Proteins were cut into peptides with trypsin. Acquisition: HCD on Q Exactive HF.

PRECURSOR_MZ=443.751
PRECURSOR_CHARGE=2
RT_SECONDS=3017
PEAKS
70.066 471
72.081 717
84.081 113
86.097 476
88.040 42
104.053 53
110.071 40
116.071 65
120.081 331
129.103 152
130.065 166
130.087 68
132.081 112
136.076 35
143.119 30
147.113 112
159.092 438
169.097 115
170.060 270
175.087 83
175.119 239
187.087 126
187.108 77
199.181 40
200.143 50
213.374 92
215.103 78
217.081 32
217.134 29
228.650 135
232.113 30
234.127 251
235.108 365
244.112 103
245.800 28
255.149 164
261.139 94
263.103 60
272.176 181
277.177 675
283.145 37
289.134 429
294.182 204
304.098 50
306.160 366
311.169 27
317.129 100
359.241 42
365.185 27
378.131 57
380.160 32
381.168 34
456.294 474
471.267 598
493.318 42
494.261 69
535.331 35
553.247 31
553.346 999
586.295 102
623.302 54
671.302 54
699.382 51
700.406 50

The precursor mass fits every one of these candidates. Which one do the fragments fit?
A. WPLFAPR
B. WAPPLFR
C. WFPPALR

WFPPALR, labeled C. Matched b and y fragment ions: 3 for A, 2 for B and 7 for C.

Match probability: 0.99
Fragment annotation: y_5 = 553.35, y_5^2 = 277.18, Imm-L/I = 86.10, y_4 = 456.29, Imm-P = 70.07, Imm-W = 159.09, a_2 = 306.16, Imm-F = 120.08, y_1 = 175.12, y_4^2 = 228.65, internal PA = 169.10, y_6 = 700.41, y_3 = 359.24